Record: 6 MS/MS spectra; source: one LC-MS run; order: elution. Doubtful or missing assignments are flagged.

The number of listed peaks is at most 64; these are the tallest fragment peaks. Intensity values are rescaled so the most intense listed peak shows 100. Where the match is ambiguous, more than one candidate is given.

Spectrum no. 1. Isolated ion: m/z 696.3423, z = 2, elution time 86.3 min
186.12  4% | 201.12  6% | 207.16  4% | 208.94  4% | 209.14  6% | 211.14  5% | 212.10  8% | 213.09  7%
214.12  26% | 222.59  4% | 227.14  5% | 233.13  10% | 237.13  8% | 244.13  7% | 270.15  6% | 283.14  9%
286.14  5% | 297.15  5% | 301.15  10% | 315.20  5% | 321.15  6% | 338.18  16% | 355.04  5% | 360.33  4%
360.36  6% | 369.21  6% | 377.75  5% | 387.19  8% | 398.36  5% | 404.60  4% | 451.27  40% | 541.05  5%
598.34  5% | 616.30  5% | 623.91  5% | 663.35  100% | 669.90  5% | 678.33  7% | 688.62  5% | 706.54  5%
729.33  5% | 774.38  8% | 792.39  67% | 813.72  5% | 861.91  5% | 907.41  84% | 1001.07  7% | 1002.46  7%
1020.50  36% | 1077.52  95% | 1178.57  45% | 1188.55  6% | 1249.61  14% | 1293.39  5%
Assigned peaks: 338.18 = y2, 451.27 = y3, 663.35 = y5, 792.39 = y6, 907.41 = y7, 1020.50 = y8, 1077.52 = y9, 1178.57 = y10, 1249.61 = y11, 214.12 = b3, 321.15 = y2-NH3, 774.38 = y6-H2O, 616.30 = y11-H2O^2+, 297.15 = b4-H2O, 186.12 = a3, 213.09 = int. PD, 244.13 = int. AAT, 286.14 = int. GLD, 301.15 = int. AATG, 387.19 = int. TGLD
Proposed sequence: AAATGLDEPDIYR [very high]
Mods: none; Molecular formula: C60H94N16O22; Theoretical neutral mass: 1390.6729 Da; From protein: TPR domain protein (CT1629, Q8KC01); Residues: 503-515; Protein's organism: Chlorobaculum tepidum

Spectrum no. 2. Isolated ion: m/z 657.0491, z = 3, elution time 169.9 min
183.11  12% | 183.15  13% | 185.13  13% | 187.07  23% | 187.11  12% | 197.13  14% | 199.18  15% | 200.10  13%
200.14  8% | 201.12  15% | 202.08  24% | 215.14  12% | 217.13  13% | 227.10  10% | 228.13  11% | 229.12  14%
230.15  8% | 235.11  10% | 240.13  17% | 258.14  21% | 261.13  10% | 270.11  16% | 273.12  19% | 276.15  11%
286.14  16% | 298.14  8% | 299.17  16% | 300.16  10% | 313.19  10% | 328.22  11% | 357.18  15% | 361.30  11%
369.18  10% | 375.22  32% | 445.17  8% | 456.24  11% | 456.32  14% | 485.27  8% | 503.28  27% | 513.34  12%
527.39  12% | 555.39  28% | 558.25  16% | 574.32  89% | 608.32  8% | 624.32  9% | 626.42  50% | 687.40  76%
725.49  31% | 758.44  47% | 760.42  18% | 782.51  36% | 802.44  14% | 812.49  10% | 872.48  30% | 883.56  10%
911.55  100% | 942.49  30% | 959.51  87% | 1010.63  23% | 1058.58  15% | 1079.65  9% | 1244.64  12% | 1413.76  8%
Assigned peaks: 276.15 = y2, 375.22 = y3, 503.28 = y4, 574.32 = y5, 687.40 = y6, 758.44 = y7, 872.48 = y8, 959.51 = y9, 1058.58 = y10, 1244.64 = y12, 230.15 = b2, 456.32 = b4, 555.39 = b5, 626.42 = b6, 725.49 = b7, 782.51 = b8, 911.55 = b9, 1010.63 = b10, 258.14 = y2-H2O, 485.27 = y4-H2O, 942.49 = y9-NH3, 1079.65 = b11-H2O, 527.39 = a5, 883.56 = a9, 185.13 = int. AL, 187.07 = int. GE, 187.11 = int. VS, 197.13 = int. TL-H2O, 200.10 = int. AQ, 200.14 = int. QV-CO, 201.12 = int. EV-CO, 202.08 = int. SN, 215.14 = int. TL, 228.13 = int. QV, 229.12 = int. EV, 273.12 = int. SNA, 286.14 = int. VGE, 299.17 = int. NAL, 313.19 = int. LAQ, 328.22 = int. TLL, 357.18 = int. QVE
Proposed sequence: KTLLVAVGEVSNALAQVEK [very high]
Mods: none; Molecular formula: C87H153N23O28; Theoretical neutral mass: 1968.1255 Da; From protein: Multidrug resistance protein, FusA/NodT family (CT1286, Q8KCX1); Residues: 383-401; Protein's organism: Chlorobaculum tepidum

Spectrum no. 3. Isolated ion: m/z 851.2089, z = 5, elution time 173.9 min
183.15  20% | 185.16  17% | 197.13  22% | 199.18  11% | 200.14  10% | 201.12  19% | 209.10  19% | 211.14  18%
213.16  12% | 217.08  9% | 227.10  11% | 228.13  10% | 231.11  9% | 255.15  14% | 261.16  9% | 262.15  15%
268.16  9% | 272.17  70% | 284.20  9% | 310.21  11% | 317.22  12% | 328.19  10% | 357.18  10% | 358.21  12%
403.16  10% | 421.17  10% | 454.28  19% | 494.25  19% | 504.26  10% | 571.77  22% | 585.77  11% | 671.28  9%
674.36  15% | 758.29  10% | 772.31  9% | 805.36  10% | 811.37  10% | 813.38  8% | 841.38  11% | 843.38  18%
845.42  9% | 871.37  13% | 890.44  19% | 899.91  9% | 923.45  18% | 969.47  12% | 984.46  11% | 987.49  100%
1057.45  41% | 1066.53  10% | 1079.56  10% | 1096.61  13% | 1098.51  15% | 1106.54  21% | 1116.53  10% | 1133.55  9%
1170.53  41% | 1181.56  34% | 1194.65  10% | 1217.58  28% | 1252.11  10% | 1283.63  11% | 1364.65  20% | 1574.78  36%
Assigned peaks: 317.22 = y3, 454.28 = y4, 674.36 = y6, 890.44 = y8, 987.49 = y9, 494.25 = y9^2+, 1116.53 = y10, 1217.58 = y11, 1364.65 = y12, 1574.78 = y14, 1057.45 = b11, 1170.53 = b12, 585.77 = b12^2+, 1283.63 = b13, 813.38 = b17^2+, 969.47 = y9-H2O, 1098.51 = y10-H2O, 1181.56 = y21-NH3^2+, 1106.54 = b12-CH4SO, 272.17 = a2, 183.15 = int. PL-CO, 185.16 = int. IV-CO, 211.14 = int. PL, 213.16 = int. IV, 217.08 = int. SE, 227.10 = int. EP, 228.13 = int. IGG, 261.16 = int. LF, 284.20 = int. GII, 328.19 = int. IVD, 358.21 = int. FPL, 421.17 = int. GTFD, 671.28 = int. PSEGYH
Proposed sequence: WIGGHGTSM[Oxidation]GGIIVDAGTFDWGNGKFPLFTEPSEGYHGLK [high]
Mods: oxidation on M9; Molecular formula: C195H279N49O57S; Theoretical neutral mass: 4251.0160 Da; From protein: O-acetylhomoserine (Thiol)-lyase (cysD, Q8KES8); Residues: 212-251; Protein's organism: Chlorobaculum tepidum

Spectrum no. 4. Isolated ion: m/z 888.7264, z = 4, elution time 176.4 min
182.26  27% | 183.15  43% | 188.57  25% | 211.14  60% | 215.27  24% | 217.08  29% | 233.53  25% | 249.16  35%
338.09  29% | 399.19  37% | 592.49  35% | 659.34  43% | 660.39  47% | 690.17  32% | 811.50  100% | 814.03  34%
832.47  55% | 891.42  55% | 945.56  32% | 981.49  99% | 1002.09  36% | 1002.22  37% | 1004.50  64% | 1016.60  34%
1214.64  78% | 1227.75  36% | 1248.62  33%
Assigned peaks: 660.39 = y6, 832.47 = y8, 945.56 = y9, 1016.60 = y10, 399.19 = b6^2+, 981.49 = b8, 659.34 = b12-H2O^2+
Proposed sequence: RHIM[Oxidation]ENIAPLGSVYQAGTLSGNPLALTAGLETLK [low]

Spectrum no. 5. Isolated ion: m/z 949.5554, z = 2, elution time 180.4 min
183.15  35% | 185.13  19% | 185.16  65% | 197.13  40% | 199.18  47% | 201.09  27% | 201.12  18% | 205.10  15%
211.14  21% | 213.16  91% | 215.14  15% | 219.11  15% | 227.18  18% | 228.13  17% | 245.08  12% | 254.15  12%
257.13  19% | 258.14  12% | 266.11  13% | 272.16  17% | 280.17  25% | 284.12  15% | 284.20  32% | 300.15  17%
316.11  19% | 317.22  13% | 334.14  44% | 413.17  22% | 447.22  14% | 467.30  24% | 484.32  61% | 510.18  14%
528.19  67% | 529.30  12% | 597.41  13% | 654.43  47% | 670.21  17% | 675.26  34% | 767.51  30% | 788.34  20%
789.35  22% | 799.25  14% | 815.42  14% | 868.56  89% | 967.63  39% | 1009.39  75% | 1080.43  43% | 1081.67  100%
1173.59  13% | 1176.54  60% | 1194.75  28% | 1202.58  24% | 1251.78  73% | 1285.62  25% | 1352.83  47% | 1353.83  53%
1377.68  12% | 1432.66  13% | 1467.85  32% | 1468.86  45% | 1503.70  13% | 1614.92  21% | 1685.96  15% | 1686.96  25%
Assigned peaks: 484.32 = y4, 597.41 = y5, 654.43 = y6, 767.51 = y7, 868.56 = y8, 967.63 = y9, 1081.67 = y10, 1194.75 = y11, 1251.78 = y12, 1352.83 = y13, 1467.85 = y14, 1614.92 = y15, 1685.96 = y16, 213.16 = b2, 284.20 = b3, 467.30 = y4-NH3, 185.16 = a2, 183.15 = int. LP-CO, 185.13 = int. LA, 197.13 = int. TL-H2O, 201.12 = int. VT, 211.14 = int. LP, 215.14 = int. TL, 219.11 = int. AF, 228.13 = int. IN, 254.15 = int. TGI-H2O, 272.16 = int. TGI, 334.14 = int. AFD, 447.22 = int. LAFD, 1353.83 = y13 iso1, 1468.86 = y14 iso1, 1686.96 = y16 iso1
Proposed sequence: VLAFDTGINVTLGLPIVR [very high]
Mods: none; Molecular formula: C88H148N22O24; Theoretical neutral mass: 1897.1037 Da; From protein: Pyridoxal phosphate biosynthetic protein PdxA (pdxA, Q8KEU1); Residues: 276-293; Protein's organism: Chlorobaculum tepidum

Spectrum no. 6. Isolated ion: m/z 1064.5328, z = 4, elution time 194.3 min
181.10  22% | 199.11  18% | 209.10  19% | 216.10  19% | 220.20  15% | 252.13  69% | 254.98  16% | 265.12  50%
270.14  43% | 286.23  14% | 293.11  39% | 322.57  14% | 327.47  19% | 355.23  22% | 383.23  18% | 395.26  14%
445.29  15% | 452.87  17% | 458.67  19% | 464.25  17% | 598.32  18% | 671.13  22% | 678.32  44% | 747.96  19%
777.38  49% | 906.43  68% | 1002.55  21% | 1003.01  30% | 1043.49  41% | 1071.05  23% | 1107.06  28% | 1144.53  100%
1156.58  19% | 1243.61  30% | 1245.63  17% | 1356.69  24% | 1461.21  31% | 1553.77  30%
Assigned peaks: 678.32 = y6, 777.38 = y7, 906.43 = y8, 1043.49 = y9, 1144.53 = y10, 1356.69 = y12, 1071.05 = y20^2+, 293.11 = b2, 265.12 = a2, 181.10 = int. PT-H2O, 199.11 = int. PT, 209.10 = int. AH, 216.10 = int. NT, 252.13 = int. PTA-H2O, 270.14 = int. PTA, 383.23 = int. PTAI, 598.32 = int. PTAINT
Proposed sequence: YEPTAINTFLNAADFYLVAHALSGGYVLVTHEVSSNSQR [low]

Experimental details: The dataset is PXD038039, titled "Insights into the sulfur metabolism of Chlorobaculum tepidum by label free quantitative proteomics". Derived from Chlorobaculum tepidum TLS. The sample: material: whole cell lysate; time: 20 hours post incubation. The proteins were cleaved with trypsin. Frag. method: HCD.